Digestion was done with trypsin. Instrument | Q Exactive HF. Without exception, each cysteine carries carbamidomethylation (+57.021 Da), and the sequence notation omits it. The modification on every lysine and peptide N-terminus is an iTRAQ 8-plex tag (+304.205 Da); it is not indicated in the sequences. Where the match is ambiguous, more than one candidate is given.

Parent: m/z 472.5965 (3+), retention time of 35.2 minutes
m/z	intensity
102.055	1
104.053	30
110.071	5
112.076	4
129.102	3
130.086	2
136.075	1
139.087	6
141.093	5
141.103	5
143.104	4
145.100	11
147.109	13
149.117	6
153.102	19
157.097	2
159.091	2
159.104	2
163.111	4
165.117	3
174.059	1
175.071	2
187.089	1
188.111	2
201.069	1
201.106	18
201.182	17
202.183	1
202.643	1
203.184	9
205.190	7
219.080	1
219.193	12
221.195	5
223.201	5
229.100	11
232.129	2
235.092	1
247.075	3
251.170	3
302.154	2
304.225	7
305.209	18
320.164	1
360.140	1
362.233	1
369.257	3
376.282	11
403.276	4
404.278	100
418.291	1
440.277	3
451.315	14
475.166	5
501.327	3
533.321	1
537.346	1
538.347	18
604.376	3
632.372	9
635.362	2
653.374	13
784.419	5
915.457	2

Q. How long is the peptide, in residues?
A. Peptide length = 7 residues.

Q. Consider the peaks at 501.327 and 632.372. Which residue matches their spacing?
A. With a residue mass of 131.040, methionine (M) matches the gap of 131.045.

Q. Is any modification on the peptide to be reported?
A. Yes, deamidation on N5.

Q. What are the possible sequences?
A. VPMMN[+0.9840]SK (confidence 99%)

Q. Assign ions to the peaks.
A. y1 +K 451.315, y2 +S 538.347, y3 +N[+0.9840] 653.374, y4 +M 784.419, y5 +M 915.457, b1 +V 404.278, b2 +P 501.327, b3 +M 632.372, y3-H2O 635.362, a1 376.282, a3 604.376, internal-PM-CO 201.106, internal-MN[+0.9840]-CO 219.080, internal-PM 229.100, internal-MN[+0.9840] 247.075, internal-PMM 360.140, internal-PMMN[+0.9840] 475.166, M immonium 104.053, intact tag 305.209

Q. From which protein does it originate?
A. Serpin domain-containing protein (A0A8C2PG53), residues 409 to 415 (shared; other genes: 1).

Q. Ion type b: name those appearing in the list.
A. b1, b2 and b3.

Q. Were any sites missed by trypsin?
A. No missed cleavages.

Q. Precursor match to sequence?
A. The calculated m/z is 472.5997, so the error is -6.8 ppm.